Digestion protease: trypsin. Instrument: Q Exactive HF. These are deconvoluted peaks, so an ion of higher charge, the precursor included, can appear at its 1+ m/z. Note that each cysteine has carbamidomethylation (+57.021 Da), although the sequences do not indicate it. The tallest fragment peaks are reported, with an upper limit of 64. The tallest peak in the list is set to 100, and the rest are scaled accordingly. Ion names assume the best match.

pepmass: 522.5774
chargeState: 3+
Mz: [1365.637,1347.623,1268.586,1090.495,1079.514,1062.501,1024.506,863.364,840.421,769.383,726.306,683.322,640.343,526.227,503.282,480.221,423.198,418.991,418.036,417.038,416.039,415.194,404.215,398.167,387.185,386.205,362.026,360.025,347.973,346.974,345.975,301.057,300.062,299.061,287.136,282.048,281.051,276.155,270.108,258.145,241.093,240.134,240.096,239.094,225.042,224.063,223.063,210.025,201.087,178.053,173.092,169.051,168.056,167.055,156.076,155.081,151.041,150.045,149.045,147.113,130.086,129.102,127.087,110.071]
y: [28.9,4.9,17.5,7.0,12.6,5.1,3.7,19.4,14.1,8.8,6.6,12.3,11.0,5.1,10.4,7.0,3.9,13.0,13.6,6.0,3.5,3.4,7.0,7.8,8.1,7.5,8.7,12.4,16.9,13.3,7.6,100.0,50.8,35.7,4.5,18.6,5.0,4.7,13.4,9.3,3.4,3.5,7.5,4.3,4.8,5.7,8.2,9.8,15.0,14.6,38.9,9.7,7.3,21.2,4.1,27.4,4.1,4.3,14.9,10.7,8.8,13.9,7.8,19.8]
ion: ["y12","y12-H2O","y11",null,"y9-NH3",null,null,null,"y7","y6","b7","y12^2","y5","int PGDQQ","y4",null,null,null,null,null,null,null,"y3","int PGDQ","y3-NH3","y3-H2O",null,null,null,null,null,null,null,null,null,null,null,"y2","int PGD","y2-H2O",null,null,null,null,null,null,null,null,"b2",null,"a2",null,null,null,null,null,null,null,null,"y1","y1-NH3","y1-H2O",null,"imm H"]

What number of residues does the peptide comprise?
14 residues long.

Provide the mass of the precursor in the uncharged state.
1564.710 Da, where the mass equals 3 times (m/z − 1.00728).

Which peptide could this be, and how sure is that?
1. AEPGDQQAEHVQEK	0.99

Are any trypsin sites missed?
No missed cleavages.

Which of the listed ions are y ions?
y1, y2, y3, y4, y5, y6, y7, y11 and y12.

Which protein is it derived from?
HDGF like 1 (Hdgfl1, Q2VPR5), residues 165 to 178.